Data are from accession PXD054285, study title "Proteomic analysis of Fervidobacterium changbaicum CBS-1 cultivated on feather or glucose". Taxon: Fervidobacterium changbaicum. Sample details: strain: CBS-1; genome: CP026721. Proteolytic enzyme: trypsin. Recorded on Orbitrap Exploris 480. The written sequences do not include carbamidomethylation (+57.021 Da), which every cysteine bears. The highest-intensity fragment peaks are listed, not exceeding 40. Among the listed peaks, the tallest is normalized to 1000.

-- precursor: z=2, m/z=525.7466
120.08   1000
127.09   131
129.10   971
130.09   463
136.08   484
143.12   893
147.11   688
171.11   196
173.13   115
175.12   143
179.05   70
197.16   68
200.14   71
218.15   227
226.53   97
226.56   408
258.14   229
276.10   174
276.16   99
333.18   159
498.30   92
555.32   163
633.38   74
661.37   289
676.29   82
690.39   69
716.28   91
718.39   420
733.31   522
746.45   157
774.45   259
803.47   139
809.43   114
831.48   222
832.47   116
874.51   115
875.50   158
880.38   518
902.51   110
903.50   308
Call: GIFGNNDGEK
Estimated confidence: 0.99
Other candidates: none
Modified residues: none
Chemical formula: C44H67N13O17
Calculated mass: 1049.4778 Da
Error: +0.8 ppm
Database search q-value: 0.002
Protein match: Phosphoesterase (CBS1_10060, A0ABX5QUK5)
Residues: 60-69
Observed mass: 1049.479 Da
Order taken from the database: G1-I2, N5-D7
Annotation:
- 120.08: immonium F
- 129.10: y1-H2O
- 130.09: y1-NH3
- 143.12: a2
- 147.11: y1
- 171.11: b2
- 258.14: y2-H2O
- 276.16: y2
- 333.18: y3
- 676.29: y6
- 716.28: y7-NH3
- 733.31: y7
- 880.38: y8